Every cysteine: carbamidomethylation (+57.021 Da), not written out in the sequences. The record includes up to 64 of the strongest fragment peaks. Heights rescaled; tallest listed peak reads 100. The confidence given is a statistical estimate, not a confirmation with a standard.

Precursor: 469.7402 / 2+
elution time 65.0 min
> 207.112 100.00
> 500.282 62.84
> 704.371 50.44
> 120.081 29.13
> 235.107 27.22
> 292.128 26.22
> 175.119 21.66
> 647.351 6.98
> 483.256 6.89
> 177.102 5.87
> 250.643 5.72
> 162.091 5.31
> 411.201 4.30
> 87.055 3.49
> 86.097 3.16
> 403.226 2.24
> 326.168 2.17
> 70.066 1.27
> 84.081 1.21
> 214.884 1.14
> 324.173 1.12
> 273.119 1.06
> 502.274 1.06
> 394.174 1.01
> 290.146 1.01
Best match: SFGFPLDR
Est. probability: 99%
Chemical formula: C44H63N11O12
Calculated monoisotopic mass: 937.4658 Da
Matched intensity: 93%
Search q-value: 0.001
Order not fixed by the main ion series: S1-F2
Ion assignments: immonium P 70.066, immonium L/I 86.097, immonium F 120.081, y1 175.119, a2 207.112, b2 235.107, y4²⁺ 250.643, y2-NH3 273.119, y2 290.146, b3 292.128, PLD internal 326.168, y3 403.226, y4-NH3 483.256, y4 500.282, y5 647.351, y6 704.371

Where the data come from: The sample is from Nasonia vitripennis. Proteins were cut into peptides with trypsin. Instrument = Q Exactive HF.